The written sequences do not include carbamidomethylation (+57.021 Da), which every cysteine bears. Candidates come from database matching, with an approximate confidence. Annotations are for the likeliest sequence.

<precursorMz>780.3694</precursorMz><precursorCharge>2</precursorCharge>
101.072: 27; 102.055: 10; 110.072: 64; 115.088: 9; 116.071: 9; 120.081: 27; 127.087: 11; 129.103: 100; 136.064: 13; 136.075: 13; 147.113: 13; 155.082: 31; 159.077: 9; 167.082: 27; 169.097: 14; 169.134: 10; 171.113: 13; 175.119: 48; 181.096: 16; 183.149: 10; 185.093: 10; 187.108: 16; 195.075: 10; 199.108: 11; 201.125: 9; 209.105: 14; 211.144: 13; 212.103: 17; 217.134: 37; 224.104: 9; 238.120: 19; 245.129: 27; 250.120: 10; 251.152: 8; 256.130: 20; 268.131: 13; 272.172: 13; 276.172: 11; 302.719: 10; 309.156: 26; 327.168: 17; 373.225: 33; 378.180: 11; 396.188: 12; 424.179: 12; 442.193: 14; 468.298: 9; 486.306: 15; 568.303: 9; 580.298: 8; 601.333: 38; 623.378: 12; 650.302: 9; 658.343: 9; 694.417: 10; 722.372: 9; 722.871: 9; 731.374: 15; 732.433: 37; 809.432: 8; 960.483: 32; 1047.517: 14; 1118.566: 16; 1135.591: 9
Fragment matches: 175.12 = y1 +R; 601.33 = y5; 960.48 = y8 +PFD; 1047.52 = y9 +S; 155.08 = b2 +PG; 256.13 = b3 +T; 327.17 = b4 +A; 442.19 = b5 +D; 238.12 = b3-H2O; 309.16 = b4-H2O; 127.09 = a2; 102.06 = immonium E; 120.08 = immonium F
Suggested sequence: PGTADASPFDSPLER [99%]
Mods: none | Elemental formula: C67H102N18O25 | Calculated monoisotopic mass: 1558.7264 Da | Error: -1.3 ppm | Peptide ends: one end was not made by the enzyme

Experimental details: Organism(s): Neurospora crassa. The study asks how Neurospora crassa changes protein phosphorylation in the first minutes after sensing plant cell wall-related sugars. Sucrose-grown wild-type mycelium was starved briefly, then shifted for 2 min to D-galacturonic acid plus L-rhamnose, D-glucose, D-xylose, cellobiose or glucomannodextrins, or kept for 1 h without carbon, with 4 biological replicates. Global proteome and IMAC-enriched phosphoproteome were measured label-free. Experimental condition: strain: FGSC 2489; genotype: wild type; medium: Vogel's salts, pre-grown on 2% sucrose; treatment: D-xylose; dose: 2 mM; time: 2 minute; extract: IMAC phosphopeptide enrichment. Protein digestion was performed with trypsin. The instrument was Q Exactive.